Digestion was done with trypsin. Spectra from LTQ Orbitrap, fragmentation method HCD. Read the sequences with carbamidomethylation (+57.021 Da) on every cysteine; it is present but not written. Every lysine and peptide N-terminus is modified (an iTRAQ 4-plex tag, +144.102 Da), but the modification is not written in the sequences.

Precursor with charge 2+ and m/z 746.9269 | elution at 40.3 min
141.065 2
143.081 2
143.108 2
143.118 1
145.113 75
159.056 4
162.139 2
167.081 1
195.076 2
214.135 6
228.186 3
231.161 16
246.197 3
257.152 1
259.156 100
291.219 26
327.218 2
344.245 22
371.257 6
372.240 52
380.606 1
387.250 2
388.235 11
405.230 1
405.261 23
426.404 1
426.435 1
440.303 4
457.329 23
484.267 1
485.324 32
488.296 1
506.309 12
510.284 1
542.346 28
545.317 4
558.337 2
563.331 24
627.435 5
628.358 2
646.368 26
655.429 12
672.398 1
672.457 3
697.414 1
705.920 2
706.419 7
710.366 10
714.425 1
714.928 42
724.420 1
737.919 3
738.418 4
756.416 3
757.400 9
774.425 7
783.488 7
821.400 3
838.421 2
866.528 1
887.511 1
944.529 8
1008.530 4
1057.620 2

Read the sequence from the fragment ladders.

The precursor m/z of 746.9269 at charge 2+ translates to a neutral mass of 1491.839 Da.

Reading the y ions from the C-terminus, with water plus a proton (19.018) as the start:
y1 291.219: +272.201 = K(+144.10)
y2 405.261: +114.042 = N
y3 506.309: +101.048 = T
y4 563.331: +57.022 = G
y5 710.366: +147.035 = M(+15.99)
y6 838.421: +128.055 = Q
y8 1008.530: +170.109 = a gap that could be A + V, or G + L/I
MH+ minus the last y ion: 484.32 = a gap, left open

Series: b; read from: N-terminus; start: a proton (1.007):
b1 259.156: +258.149 = N with the terminal +144.10
b2 372.240: +113.084 = L/I
b3 485.324: +113.084 = L/I
b4 542.346: +57.022 = G
b5 655.429: +113.083 = L/I
b6 783.488: +128.059 = Q

Matched to NIIGLQM[+15.9949]GTNK, 1491.832 Da calc. The ladders do not distinguish L from I.

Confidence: 99%
Ions assigned:
y1	291.219
y2	405.261
y3	506.309
y4	563.331
y5	710.366
y6	838.421
y8	1008.530
b1	259.156
b2	372.240
b3	485.324
b4	542.346
b5	655.429
b6	783.488
y2-H2O	387.250
y2-NH3	388.235
y3-H2O	488.296
y4-H2O	545.317
y5-CH4SO	646.368
y6-CH4SO	774.425
y6-NH3	821.400
y7-CH4SO	887.511
y8-CH4SO	944.529
y9-CH4SO	1057.620
b7-CH4SO	866.528
a1	231.161
a2	344.245
a3	457.329
a5	627.435
precursor-CH4SO++	714.928
precursor-H2O++	737.919
precursor-NH3++	738.418